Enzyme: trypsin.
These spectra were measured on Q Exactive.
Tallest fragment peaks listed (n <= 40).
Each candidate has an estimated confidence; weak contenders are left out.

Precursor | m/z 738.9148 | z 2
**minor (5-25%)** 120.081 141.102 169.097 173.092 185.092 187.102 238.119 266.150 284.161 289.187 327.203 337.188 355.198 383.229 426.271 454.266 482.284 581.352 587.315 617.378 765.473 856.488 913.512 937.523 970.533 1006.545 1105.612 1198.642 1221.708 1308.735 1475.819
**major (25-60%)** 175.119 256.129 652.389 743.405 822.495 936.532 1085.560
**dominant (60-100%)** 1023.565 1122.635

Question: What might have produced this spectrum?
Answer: APSVVSNGIAVGLHR
Assignment confidence: 99%

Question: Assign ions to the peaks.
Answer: {"141.102": "a2", "169.097": "b2", "175.119": "y1", "185.092": "int PS", "238.119": "b3-18", "256.129": "b3", "266.150": "int PSV-18", "284.161": "int PSV", "327.203": "a4", "337.188": "b4-18", "355.198": "b4", "383.229": "int PSVV", "426.271": "a5", "454.266": "b5", "482.284": "y4", "581.352": "y5", "652.389": "y6", "765.473": "y7", "822.495": "y8", "936.532": "y9", "1006.545": "y10-17", "1023.565": "y10", "1105.612": "y11-17", "1122.635": "y11", "1221.708": "y12", "1308.735": "y13"}

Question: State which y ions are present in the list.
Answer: y1, y4, y5, y6, y7, y8, y9, y10, y11, y12 and y13.